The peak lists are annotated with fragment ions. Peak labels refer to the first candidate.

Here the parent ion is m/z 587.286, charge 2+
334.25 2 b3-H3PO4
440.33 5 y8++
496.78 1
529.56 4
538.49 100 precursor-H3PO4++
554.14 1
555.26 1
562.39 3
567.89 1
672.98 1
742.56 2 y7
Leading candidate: T(ph)LHGLQPAEK (prob. 90%)
Measured neutral mass: 1172.557 Da
Residues the ladder does not order: T1-L2, G4-K10

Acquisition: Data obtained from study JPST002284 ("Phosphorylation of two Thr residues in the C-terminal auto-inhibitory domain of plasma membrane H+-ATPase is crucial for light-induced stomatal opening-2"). The origin of the sample is Arabidopsis thaliana. Phosphoproteome analysis of Arabidopsis guard cell protoplasts from wild type and phot1-5 phot2-1 mutant, kept under red light with or without a blue light pulse. The aim is to find which H+-ATPase sites are phosphorylated in response to blue light in a phototropin-dependent way. Conditions of this sample: material: guard cell protoplasts; extract: phosphopeptide enrichment (HAMMOC titania). Proteolytic enzyme: trypsin. Acquisition was done on LTQ Orbitrap. Fragments were measured at unit resolution, so match them within 0.5 m/z.